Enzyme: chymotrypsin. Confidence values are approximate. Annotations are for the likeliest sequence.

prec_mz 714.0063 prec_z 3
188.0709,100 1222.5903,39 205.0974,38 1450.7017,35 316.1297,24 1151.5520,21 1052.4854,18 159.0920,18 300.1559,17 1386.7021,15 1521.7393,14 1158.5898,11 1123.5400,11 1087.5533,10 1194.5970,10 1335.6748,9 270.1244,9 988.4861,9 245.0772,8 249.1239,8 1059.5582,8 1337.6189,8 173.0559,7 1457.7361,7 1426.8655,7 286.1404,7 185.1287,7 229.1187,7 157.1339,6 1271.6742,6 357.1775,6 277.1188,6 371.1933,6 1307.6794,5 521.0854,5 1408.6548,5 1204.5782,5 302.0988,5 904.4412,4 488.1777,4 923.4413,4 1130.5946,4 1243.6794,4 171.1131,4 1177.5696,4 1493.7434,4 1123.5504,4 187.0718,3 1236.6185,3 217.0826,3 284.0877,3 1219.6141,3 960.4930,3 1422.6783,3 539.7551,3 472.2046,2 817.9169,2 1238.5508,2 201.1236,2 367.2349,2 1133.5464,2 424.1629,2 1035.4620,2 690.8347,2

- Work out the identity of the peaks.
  {"int(AI-CO)": 157.1339, "immonium W": 159.0920, "int(VA)": 171.1131, "int(GD)": 173.0559, "int(AI)": 185.1287, "int(DA)": 187.0718, "int(EV-CO)": 201.1236, "y1": 205.0974, "int(DE-CO)": 217.0826, "int(EV)": 229.1187, "int(DE)": 245.0772, "a2": 249.1239, "b2": 277.1188, "int(GDE-H2O)": 284.0877, "int(LGD)": 286.1404, "int(EVA)": 300.1559, "int(GDE)": 302.0988, "y2-H2O": 316.1297, "int(QEV)": 357.1775, "int(AIDA)": 371.1933, "y4-H2O": 488.1777, "b14++": 817.9169, "b7": 923.4413, "b8-CH4SO": 988.4861, "b8-NH3": 1035.4620, "b8": 1052.4854, "b9-CH4SO": 1087.5533, "b9-H2O": 1133.5464, "b9": 1151.5520, "b10-CH4SO": 1158.5898, "a10": 1194.5970, "b10-H2O": 1204.5782, "b10": 1222.5903, "b11-CH4SO": 1271.6742, "a11": 1307.6794, "b11": 1335.6748, "b12-CH4SO": 1386.7021, "b12": 1450.7017, "b13-CH4SO": 1457.7361, "a13": 1493.7434, "b13": 1521.7393}

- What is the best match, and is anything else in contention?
  FEKRM(+15.99)SQEVAIDALGDEW, 0.99

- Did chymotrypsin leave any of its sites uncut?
  Count: 2. Location: after F1 and L14.

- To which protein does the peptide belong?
  Small ribosomal subunit protein eS6 (rps-6, Q9NEN6), residues 28 to 45.

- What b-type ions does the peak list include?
  b2, b7, b8, b9, b10, b11, b12, b13 and b14.